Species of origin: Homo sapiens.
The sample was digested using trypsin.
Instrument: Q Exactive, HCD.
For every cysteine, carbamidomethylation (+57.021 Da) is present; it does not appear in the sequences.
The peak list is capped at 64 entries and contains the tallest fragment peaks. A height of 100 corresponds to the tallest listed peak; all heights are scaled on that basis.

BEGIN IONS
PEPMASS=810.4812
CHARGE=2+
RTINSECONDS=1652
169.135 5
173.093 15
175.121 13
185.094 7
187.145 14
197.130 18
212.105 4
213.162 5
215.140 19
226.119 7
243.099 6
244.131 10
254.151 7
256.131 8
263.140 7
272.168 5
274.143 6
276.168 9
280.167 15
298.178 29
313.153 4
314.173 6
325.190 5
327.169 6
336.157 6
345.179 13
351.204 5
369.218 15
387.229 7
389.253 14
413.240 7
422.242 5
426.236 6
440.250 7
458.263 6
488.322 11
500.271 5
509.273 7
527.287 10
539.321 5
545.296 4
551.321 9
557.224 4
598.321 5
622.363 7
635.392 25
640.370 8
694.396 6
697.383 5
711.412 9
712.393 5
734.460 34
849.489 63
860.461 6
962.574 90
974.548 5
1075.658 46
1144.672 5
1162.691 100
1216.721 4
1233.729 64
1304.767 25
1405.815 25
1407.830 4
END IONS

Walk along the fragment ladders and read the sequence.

Precursor neutral mass is 1618.948 Da (m/z 810.4812, charge state 2+).

The y series is read from the C-terminus and starts from water plus a proton (19.018):
y1 175.121: +156.103 = R
y2 276.168: +101.047 = T
y3 389.253: +113.085 = L/I
y4 488.322: +99.069 = V
y5 635.392: +147.070 = F
y6 734.460: +99.068 = V
y7 849.489: +115.029 = D
y8 962.574: +113.085 = L/I
y9 1075.658: +113.084 = L/I
y10 1162.691: +87.033 = S
y11 1233.729: +71.038 = A
y12 1304.767: +71.038 = A
y13 1405.815: +101.048 = T
Difference between MH+ and the last y ion: 214.14 = a mass that would fit L/I + T

b ions in order from the N-terminus, measured from a proton (1.007):
b2 215.140: +214.133 = a mass that would fit L/I + T
b4 387.229: +172.089 = a mass that would fit A + T
b5 458.263: +71.034 = A
b6 545.296: +87.033 = S

The steps fix (214.133 Da)TAASLLDVFVLTR, where a mass stands for residues that they leave open. L = Leu or Ile.

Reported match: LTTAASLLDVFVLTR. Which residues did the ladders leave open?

The gap of 214.133 is LT, calculated 214.132.
Its calculated mass is 1618.929 Da, and the precursor gives 1618.948.

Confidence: good, 90%
Explained peaks: 173.093 (internal TA) | 175.121 (y1) | 187.145 (a2) | 197.130 (b2-H2O) | 213.162 (internal VL) | 215.140 (b2) | 226.119 (internal TAA-H2O) | 244.131 (internal TAA) | 256.131 (internal TTA-H2O) | 274.143 (internal TTA) | 276.168 (y2) | 298.178 (b3-H2O) | 345.179 (internal TTAA) | 369.218 (b4-H2O) | 387.229 (b4) | 389.253 (y3) | 440.250 (b5-H2O) | 458.263 (b5) | 488.322 (y4) | 527.287 (b6-H2O) | 545.296 (b6) | 635.392 (y5) | 640.370 (b7-H2O) | 734.460 (y6) | 849.489 (y7) | 962.574 (y8) | 1075.658 (y9) | 1144.672 (y10-H2O) | 1162.691 (y10) | 1233.729 (y11) | 1304.767 (y12) | 1405.815 (y13)